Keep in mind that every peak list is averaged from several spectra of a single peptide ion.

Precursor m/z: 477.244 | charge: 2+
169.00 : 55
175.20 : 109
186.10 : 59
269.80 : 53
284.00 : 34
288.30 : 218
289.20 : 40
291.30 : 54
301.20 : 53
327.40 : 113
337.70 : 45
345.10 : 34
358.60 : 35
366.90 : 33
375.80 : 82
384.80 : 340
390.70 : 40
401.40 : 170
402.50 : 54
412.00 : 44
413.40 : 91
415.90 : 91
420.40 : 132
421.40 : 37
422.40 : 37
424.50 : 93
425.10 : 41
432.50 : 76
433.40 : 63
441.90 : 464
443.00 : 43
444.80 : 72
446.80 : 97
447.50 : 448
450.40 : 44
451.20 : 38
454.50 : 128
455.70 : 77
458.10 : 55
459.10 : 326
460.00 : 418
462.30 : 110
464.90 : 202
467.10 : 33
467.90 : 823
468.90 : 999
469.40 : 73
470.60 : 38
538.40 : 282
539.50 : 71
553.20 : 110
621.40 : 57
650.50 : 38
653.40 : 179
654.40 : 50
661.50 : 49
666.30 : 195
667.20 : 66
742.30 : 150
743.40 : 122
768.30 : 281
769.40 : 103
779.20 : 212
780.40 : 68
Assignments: 175.20 -> y1 | 288.30 -> y2 | 401.40 -> y3 | 538.40 -> y4 | 653.40 -> y5 | 327.40 -> y5(2+) | 768.30 -> y6 | 384.80 -> y6(2+) | 441.90 -> y7(2+) | 186.10 -> b2 | 301.20 -> b3 | 553.20 -> b5 | 666.30 -> b6 | 779.20 -> b7 | 169.00 -> b2-17 | 284.00 -> b3-17 | 467.90 -> precursor-18(2+) | 402.50 -> y3+i | 539.50 -> y4+i | 654.40 -> y5+i | 667.20 -> b6+i | 769.40 -> y6+i
Peptide matches:
1) ANDDHIIR: high, 99%
Chemical formula: C39H64N14O14
Intensity explained: 46%
Cleavages seen: 7 of 7
Organism: Schizosaccharomyces pombe

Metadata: Sample organism: Schizosaccharomyces pombe. Fragmentation: CID. MS2 resolution: low (0.5 m/z tolerance).